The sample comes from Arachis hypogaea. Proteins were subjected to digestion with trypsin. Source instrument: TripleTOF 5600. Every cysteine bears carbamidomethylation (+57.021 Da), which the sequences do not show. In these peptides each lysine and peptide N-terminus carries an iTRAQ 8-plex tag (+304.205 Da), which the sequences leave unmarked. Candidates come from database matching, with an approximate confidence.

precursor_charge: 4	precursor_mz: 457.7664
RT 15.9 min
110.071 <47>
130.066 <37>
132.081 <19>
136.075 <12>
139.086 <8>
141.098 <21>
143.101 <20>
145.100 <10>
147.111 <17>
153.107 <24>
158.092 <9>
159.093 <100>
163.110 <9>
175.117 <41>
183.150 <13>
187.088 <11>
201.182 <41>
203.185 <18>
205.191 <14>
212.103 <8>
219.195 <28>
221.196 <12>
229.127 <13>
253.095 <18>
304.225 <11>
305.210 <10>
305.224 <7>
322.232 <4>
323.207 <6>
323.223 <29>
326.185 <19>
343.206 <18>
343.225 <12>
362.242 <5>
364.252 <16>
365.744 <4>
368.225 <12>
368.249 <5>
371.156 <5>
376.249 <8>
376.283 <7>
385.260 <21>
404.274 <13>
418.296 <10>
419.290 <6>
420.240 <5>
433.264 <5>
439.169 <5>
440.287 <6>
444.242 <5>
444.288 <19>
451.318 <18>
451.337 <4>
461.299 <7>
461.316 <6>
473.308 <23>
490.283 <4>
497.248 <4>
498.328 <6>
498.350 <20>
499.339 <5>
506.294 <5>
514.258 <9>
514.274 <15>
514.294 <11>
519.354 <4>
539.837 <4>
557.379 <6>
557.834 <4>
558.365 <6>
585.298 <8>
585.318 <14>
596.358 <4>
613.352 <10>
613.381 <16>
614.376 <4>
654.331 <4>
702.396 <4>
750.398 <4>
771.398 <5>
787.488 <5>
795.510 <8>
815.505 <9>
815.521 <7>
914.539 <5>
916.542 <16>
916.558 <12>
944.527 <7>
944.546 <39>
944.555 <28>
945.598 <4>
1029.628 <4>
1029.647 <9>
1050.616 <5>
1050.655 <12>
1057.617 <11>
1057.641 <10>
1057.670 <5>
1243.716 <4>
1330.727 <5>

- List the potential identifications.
  RIPSGELWAGNPAR, very likely

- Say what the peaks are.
  175.117: y1; 343.206: y3; 229.127: y4^2; 514.274: y5; 585.318: y6; 771.398: y7; 461.316: b1; 815.505: b5; 944.546: b6; 1057.641: b7; 1243.716: b8; 158.092: y1-NH3; 326.185: y3-NH3; 497.248: y5-NH3; 557.379: b2-NH3; 613.352: b8-H2O^2; 916.558: a6; 371.156: internal PSGE; 159.093: Imm-W